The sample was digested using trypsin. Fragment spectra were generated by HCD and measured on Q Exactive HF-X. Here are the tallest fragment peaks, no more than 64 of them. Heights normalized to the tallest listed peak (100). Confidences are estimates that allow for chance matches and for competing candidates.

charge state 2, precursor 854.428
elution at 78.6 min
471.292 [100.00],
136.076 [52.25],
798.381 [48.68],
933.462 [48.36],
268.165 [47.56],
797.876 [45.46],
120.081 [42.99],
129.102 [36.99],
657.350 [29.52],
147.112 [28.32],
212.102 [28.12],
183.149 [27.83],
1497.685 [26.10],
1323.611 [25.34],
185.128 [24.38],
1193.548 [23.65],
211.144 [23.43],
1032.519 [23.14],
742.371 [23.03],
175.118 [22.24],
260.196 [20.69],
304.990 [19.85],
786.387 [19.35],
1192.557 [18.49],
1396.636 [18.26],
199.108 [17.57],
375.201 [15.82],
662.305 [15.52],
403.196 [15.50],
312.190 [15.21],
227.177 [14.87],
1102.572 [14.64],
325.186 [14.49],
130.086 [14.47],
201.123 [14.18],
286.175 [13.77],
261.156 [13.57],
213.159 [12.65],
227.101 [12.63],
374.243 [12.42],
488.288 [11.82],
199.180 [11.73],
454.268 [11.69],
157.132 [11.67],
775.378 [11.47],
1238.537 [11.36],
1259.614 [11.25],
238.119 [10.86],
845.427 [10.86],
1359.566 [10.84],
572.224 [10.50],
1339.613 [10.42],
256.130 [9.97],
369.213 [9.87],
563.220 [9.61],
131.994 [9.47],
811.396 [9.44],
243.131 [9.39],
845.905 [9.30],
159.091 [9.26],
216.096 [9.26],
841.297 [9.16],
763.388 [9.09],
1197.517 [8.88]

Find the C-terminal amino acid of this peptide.
Lysine, K.

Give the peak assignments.
120.08 (F immonium); 129.10 (y1-H2O); 130.09 (y1-NH3); 147.11 (y1); 183.15 (a2); 199.11 (int PT); 211.14 (b2); 212.10 (int PN); 227.10 (int EP); 238.12 (int PTG-H2O); 256.13 (int PTG); 260.20 (y2); 312.19 (b3); 325.19 (int PNL); 369.21 (b4); 374.24 (y3); 403.20 (int PTGF); 454.27 (y4-NH3); 471.29 (y4); 657.35 (y6); 775.38 (b7); 786.39 (y7); 797.88 (y14^2); 798.38 (y14^2+i); 845.43 (parent-H2O^2); 845.91 (parent-NH3^2); 933.46 (y8); 1032.52 (y9); 1192.56 (y10); 1339.61 (y11); 1396.64 (y12); 1497.69 (y13)

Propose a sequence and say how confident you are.
LPTGFC[Carbamidomethyl]VFEGEPNLK (0.99)

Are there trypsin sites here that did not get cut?
Zero.

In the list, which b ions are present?
b2, b3, b4 and b7.

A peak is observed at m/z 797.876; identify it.
The ion at m/z 797.876 is y14^2, corresponding to the last 14 residues (PTGFCVFEGEPNLK), charge 2+.